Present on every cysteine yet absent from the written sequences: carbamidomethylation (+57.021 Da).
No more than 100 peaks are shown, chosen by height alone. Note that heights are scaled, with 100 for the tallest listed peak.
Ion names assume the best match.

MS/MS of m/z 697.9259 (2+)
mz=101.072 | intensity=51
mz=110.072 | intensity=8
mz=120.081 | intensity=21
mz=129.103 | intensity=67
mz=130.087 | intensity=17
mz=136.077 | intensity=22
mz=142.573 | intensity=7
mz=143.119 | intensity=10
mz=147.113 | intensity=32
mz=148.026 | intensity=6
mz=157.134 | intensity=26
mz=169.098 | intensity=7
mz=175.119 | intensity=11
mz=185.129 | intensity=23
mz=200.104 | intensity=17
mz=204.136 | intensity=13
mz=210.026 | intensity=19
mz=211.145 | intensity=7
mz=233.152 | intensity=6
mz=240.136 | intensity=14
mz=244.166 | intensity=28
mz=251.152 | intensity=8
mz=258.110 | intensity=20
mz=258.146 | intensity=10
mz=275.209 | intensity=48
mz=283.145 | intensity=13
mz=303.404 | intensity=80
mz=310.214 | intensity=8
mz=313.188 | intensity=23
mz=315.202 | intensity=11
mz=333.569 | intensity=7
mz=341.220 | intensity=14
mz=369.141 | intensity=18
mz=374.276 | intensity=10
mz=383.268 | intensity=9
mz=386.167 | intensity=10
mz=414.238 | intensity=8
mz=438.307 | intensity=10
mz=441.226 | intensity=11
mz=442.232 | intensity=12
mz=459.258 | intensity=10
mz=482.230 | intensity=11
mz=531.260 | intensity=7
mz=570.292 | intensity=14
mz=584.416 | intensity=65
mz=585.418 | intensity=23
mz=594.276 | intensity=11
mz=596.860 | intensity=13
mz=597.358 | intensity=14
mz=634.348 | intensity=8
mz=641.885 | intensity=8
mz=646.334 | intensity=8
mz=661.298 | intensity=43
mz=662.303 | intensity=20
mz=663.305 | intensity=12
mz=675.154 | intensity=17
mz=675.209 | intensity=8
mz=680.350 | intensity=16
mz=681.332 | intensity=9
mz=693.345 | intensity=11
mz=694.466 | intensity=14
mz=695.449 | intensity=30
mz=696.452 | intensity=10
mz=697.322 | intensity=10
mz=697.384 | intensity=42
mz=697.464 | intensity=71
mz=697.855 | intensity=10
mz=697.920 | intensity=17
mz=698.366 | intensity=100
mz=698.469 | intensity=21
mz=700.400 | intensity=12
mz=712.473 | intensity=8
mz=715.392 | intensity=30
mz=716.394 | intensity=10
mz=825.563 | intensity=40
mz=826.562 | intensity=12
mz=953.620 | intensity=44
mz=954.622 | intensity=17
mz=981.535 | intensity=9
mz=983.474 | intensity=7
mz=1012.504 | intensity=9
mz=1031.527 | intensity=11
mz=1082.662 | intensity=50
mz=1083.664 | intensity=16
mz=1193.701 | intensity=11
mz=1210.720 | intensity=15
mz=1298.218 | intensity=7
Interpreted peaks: 147.113 = y1+ +K; 275.209 = y2+ +K; 374.276 = y3+ +V; 584.416 = y5+ +PL; 712.473 = y6+ +Q; 825.563 = y7+ +I; 953.620 = y8+ +Q; 1082.662 = y9+ +E; 1210.720 = y10+ +Q; 185.129 = b2+ +LA; 313.188 = b3+ +Q; 442.232 = b4+ +E; 570.292 = b5+ +Q; 129.103 = y1-H2O+; 130.087 = y1-NH3+; 695.449 = y6-NH3+; 1193.701 = y10-NH3+; 596.860 = y10-H2O++; 157.134 = a2+; 414.238 = a4+; 310.214 = PLV internal; 386.167 = QEQ internal; 438.307 = PLVK internal; 101.072 = imm Q; 585.418 = y5+ iso1; 597.358 = y10-H2O++ iso1; 696.452 = y6-NH3+ iso1; 826.562 = y7+ iso1; 954.622 = y8+ iso1; 1083.664 = y9+ iso1
Sequences that fit:
1. LAQEQIQPLVKK (99%)
Mods: none
Formula: C63H111N17O18
Theoretical neutral mass: 1393.8293 Da
Matched intensity: 43%
Bonds covered: 9 of 11
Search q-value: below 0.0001

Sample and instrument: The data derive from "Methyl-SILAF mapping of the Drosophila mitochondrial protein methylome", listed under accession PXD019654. The sample was sourced from Drosophila melanogaster. The proteins had been digested by trypsin. MS2 fragmentation method: HCD.